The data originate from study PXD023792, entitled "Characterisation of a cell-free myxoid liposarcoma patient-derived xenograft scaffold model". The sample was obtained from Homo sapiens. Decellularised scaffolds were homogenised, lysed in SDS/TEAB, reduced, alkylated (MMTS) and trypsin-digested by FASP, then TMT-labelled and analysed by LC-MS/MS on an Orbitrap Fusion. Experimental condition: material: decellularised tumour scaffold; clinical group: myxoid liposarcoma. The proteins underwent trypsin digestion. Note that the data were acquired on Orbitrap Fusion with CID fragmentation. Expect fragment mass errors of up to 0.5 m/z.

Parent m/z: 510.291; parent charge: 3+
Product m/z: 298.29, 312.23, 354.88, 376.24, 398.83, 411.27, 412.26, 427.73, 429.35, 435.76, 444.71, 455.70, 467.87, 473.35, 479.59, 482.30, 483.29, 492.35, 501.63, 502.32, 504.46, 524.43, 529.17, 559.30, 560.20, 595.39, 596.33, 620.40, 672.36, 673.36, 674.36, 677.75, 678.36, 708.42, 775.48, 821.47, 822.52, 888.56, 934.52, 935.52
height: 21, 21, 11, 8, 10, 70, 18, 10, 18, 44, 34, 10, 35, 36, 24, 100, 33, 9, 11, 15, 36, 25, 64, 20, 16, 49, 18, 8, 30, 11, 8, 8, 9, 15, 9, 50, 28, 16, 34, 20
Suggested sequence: (tmt)-VTELC(mmts)LLAVHR (99%)
Mods: a TMT 6/10/11-plex tag on the N-terminus and methylthio (MMTS) blocking on C5
Elemental formula: C64[13C]4H118N17[15N]O17S2
Share of listed intensity explained: 65%
Bond coverage: 8 of 10
Protein match: Three-prime repair exonuclease 1 (TREX1, Q9NSU2)
Position in protein: 31-41
Organism: Homo sapiens
Neutral mass: 1527.851 Da
Fragment annotation: 298.29 -> y5++, 312.23 -> y2, 354.88 -> y6++, 411.27 -> y3, 429.35 -> y7++, 467.87 -> b6++, 482.30 -> y4, 483.29 -> y4 isotope, 504.46 -> precursor-H2O+++, 524.43 -> b7++, 559.30 -> b3, 595.39 -> y5, 596.33 -> y5 isotope, 672.36 -> b4, 673.36 -> b4 isotope, 678.36 -> b10++, 708.42 -> y6, 821.47 -> b5, 822.52 -> b5 isotope, 934.52 -> b6, 935.52 -> b6 isotope